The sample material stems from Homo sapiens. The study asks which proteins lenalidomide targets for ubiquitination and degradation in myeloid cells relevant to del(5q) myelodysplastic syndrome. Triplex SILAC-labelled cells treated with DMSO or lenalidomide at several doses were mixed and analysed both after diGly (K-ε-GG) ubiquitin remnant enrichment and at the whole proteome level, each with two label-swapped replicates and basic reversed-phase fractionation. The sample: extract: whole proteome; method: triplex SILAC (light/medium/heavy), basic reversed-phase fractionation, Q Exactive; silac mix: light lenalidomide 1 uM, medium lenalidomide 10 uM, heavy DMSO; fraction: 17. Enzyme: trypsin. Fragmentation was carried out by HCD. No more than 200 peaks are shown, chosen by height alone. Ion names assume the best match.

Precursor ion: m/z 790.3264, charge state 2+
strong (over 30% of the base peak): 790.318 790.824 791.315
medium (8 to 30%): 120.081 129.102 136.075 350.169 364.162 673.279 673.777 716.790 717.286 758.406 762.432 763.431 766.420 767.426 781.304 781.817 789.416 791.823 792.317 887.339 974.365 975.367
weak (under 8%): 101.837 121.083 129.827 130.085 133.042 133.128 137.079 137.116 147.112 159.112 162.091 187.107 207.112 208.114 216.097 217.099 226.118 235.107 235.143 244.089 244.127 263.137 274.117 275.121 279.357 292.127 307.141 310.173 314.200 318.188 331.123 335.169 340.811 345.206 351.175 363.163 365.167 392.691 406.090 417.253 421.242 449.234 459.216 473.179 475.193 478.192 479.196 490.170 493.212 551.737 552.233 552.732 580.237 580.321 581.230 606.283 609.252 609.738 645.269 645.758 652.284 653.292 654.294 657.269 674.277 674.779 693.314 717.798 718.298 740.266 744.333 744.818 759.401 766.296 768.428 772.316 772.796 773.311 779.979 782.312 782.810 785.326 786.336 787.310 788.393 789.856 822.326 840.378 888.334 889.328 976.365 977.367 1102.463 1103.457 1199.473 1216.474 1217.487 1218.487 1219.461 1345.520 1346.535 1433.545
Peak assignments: y8 (974.365); y1-H2O (129.102); y8 isotope (975.367); Imm-F (120.081); y3 (364.162); y13(2+) (716.790); y13(2+) isotope (717.286); y12(2+) isotope (673.777); y12(2+) (673.279); y7 (887.339); precursor-NH3(2+) (781.817); y9 (1102.463); y10 (1217.487); y1 (147.112); b3-H2O (274.117); a2 (207.112); precursor-NH3(2+) isotope (782.312); b5 (478.192); y10 isotope (1218.487); b2 (235.107); y2 (307.141); y9 isotope (1103.457); internal-SGAD (331.123); b3 (292.127); y5 (580.237); y6 (740.266); y1-NH3 (130.085); y12 (1345.520); internal-DK (244.127); y8 2nd isotope (976.365); b6 (606.283); b4 (363.163); b7 (693.314); y12(2+) 2nd isotope (674.277); b13 (1433.545); y3 isotope (365.167); Imm-C(cam) (133.042); a4 (335.169); y12 isotope (1346.535); b5 isotope (479.196); y10(2+) (609.252); precursor-NH3(2+) 2nd isotope (782.810); y4 (493.212); b11 (1216.474); b8 (840.378); b11-NH3 (1199.473); y8 3rd isotope (977.367); y12(2+) 3rd isotope (674.779); y9(2+) (551.737); b3-H2O isotope (275.121); a2 isotope (208.114); Imm-F isotope (121.083); internal-SGA (216.097); y4-H2O (475.193)
Likeliest peptide: FSGADKSFC[+57.0215]SEGC[+57.0215]K
Match probability: 99%
Modified residues: carbamidomethylation on C9 and carbamidomethylation on C13; Theoretical neutral mass: 1578.6443 Da; Mass error: -3.8 ppm; Intensity explained: 36%; Bond coverage: 13 of 13; From protein: Zinc finger MYM-type protein 4 (ZMYM4, Q5VZL5); Taxon: Homo sapiens; Residues the ladder does not order: none